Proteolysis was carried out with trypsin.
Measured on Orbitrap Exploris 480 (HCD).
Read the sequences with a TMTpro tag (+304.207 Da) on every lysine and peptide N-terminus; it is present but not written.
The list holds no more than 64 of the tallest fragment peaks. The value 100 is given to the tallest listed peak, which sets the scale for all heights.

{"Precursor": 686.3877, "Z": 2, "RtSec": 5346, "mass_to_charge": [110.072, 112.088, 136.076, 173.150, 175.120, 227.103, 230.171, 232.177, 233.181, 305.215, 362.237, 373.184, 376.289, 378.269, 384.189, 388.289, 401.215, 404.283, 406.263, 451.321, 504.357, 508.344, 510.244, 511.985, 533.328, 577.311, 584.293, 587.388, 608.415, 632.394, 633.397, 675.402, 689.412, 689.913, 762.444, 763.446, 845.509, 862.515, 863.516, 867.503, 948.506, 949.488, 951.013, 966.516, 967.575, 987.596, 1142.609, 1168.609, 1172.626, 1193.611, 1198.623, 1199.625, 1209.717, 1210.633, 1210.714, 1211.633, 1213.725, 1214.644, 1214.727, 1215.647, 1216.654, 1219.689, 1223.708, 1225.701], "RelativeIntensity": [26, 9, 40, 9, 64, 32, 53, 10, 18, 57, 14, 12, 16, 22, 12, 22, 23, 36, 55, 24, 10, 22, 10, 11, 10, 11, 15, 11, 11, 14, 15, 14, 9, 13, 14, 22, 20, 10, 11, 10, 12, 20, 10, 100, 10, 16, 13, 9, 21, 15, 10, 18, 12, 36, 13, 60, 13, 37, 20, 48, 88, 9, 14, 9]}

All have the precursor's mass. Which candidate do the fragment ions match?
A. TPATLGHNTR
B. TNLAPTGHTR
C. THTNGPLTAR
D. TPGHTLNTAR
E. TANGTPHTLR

Option: A; peptide: TPATLGHNTR. Counting the matched b and y ions gives 6 for A, 4 for B, 3 for C, 3 for D and 3 for E.

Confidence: near certain, 99%
Peak identities:
mz,ion
175.120,y_1
584.293,y_5
966.516,y_9
406.263,b_1
675.402,b_4
845.509,b_6
373.184,y_3-NH3
510.244,y_4-NH3
948.506,y_9-H2O
949.488,y_9-NH3
378.269,a_1
577.311,int(PATLGH)
110.072,Imm-H
112.088,Imm-R-NH3
305.215,whole tag